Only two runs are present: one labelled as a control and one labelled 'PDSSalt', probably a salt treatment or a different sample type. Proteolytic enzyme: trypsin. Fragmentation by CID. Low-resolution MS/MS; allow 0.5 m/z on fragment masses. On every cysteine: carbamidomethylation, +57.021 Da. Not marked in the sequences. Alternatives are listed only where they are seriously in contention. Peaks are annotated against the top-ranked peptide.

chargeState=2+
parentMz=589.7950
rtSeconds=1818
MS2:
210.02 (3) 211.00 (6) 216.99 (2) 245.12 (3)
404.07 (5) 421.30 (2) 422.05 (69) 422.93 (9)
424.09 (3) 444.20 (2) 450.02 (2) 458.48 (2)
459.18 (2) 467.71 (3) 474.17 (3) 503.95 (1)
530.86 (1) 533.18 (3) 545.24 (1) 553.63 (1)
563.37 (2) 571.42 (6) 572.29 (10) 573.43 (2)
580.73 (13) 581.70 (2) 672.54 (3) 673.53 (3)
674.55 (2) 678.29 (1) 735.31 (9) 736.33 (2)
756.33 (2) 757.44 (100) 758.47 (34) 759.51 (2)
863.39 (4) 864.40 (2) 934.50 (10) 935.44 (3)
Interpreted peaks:
- y5, 563.37
- y7 +GD, 735.31
- y9 +AQ, 934.50
- y9++, 467.71
- y10++ +M, 533.18
- b2 +LM, 245.12
- precursor-H2O++, 580.73
- y7 iso1, 736.33
- y9 iso1, 935.44
Match: LMAQGDTSSLR (confidence 99%)
Modifications: none
Chemical formula: C47H83N15O18S
Precursor mass error: -0.6 ppm
Share of listed intensity explained: 14%
Cleavages seen: 4 of 10
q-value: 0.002
Order taken from the database: A3-Q4, G5-D6, T7-R11